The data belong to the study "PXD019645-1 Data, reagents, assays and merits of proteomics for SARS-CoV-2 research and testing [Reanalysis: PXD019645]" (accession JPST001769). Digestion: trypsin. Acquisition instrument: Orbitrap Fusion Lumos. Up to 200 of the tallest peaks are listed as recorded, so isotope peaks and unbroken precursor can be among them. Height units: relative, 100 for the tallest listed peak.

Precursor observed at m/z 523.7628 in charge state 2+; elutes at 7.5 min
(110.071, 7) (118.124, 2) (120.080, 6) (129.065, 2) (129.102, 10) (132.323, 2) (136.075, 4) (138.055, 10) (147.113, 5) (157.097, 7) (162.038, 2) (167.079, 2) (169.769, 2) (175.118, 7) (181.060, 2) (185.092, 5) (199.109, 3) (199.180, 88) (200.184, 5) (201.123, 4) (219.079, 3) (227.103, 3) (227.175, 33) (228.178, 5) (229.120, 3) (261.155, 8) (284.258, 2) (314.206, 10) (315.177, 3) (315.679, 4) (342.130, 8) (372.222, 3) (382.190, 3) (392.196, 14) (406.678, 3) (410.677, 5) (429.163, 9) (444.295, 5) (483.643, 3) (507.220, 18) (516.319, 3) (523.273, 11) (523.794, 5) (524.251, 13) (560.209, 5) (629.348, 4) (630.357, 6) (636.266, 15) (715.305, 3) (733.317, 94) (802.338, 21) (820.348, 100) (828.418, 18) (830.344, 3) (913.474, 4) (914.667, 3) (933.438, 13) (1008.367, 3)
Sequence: LLSPEDMNK (high)
Mods: none
Calculated mass: 1045.5114 Da
Error: -0.3 ppm
Bonds covered: 8 of 8
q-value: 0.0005
Neutral mass: 1045.511 Da
Residues whose order the peaks leave open: none
Interpreted peaks: 147.113 y1, 261.155 y2, 392.196 y3, 507.220 y4, 636.266 y5, 733.317 y6, 820.348 y7, 410.677 y7(2+), 933.438 y8, 227.175 b2, 314.206 b3, 129.102 y1-H2O, 715.305 y6-H2O, 802.338 y7-H2O, 199.180 a2, 157.097 internal SP-CO, 185.092 internal SP, 199.109 internal PE-CO, 201.123 internal LS, 227.103 internal PE, 342.130 internal PED, 429.163 internal SPED, 200.184 a2 M+1, 228.178 b2 M+1